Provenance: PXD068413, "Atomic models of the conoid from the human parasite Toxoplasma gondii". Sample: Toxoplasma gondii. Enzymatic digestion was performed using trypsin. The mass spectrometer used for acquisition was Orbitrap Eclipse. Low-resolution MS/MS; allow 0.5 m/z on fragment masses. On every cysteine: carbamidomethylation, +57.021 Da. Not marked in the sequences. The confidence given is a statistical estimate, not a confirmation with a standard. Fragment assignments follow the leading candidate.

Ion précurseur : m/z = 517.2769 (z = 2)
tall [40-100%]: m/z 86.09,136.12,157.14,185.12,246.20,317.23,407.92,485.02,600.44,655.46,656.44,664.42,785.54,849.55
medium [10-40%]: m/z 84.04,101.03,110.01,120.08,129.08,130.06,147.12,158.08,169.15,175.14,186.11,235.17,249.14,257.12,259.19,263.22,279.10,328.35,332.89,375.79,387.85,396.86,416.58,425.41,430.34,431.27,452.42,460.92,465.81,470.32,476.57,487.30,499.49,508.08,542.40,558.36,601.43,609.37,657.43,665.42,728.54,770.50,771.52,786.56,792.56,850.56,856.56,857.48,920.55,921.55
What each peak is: 157.14 [a2], 175.14 [y1], 185.12 [b2], 246.20 [y2], 259.19 [y5++], 317.23 [y3], 332.89 [y6++], 396.86 [y7++], 425.41 [y8++], 430.34 [y4], 460.92 [y9++], 664.42 [y6], 665.42 [y6 13C], 770.50 [b8-H2O], 771.52 [b8-H2O 13C], 792.56 [y7], 849.55 [y8], 850.56 [y8 13C], 920.55 [y9], 921.55 [y9 13C]
Match: LAGQM[Oxidation]SLAAR, probability 99%
Monoisotopic mass: 1032.5386 Da
Precursor mass error: +0.6 ppm
Matched intensity: 40%
Bond coverage: 9 of 9
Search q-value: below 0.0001
Source protein: Immune mapped protein 2 N-terminal domain-containing protein (TGME49_232280, S8F5Z1)
Stretches of unproven order: none